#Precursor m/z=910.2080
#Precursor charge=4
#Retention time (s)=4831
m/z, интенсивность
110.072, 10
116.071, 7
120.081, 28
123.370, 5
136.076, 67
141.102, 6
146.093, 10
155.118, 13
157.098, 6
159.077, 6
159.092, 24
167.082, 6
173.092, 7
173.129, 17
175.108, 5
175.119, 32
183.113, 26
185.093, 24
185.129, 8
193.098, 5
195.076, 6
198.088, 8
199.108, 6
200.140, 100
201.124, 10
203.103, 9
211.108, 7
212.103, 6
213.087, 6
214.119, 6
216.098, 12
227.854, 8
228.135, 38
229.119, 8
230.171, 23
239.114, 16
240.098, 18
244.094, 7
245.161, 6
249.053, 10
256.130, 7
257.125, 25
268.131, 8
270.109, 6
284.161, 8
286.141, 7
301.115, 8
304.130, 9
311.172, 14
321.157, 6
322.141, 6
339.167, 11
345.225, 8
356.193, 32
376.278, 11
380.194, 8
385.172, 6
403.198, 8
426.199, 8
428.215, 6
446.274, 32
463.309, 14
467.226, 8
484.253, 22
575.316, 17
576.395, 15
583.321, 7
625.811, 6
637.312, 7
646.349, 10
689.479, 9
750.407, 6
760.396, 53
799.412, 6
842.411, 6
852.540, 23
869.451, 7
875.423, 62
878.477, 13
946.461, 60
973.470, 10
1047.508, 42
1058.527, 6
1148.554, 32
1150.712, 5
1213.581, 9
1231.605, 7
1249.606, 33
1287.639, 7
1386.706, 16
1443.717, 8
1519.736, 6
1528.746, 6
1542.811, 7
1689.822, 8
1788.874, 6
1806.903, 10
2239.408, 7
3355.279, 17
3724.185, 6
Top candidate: NIQQVGGTLTTWGDRELVGYTVTTTADNAETGLR
Chance of being right: 90%
Precursor mass error: +0.3 ppm
Share of listed intensity explained: 62%
Backbone bonds with an ion: 16 of 33
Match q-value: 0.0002
Source protein: AT02348p (UQCR-C2, Q9VV75)
Precursor neutral mass: 3636.803 Da
Residues whose order the peaks leave open: N1-I2, G6-T11, W12-V22, G32-L33
Labelled peaks:
136.076 → immonium Y
157.098 → internal VG
159.077 → internal GT
159.092 → immonium W
173.092 → internal TA
173.129 → internal TV-28
175.108 → internal TT-28
175.119 → y1
183.113 → internal TV-18
185.093 → internal TT-18
198.088 → internal GGT-18
200.140 → a2
201.124 → internal TV
203.103 → internal TT
211.108 → b2-17
214.119 → internal VGG
216.098 → internal GGT
228.135 → b2
257.125 → internal QQ
301.115 → internal ADN
304.130 → internal GYT-18
322.141 → internal GYT
339.167 → b3-17
345.225 → y3
356.193 → b3
446.274 → y4
467.226 → b4-17
484.253 → b4
575.316 → y5
583.321 → b5
646.349 → y6
760.396 → y7
842.411 → y23^3
875.423 → y8
946.461 → y9
1047.508 → y10
1148.554 → y11
1249.606 → y12
1287.639 → b24-17^2
1519.736 → y29-17^2

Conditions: Species sampled: Drosophila melanogaster. Experimental condition: extract: iPOND streptavidin pull-down of EdU-labelled nascent chromatin; multiplexed conditions: EdU pulse and thymidine chase replicates. Enzyme: trypsin. Ions fragmented via HCD.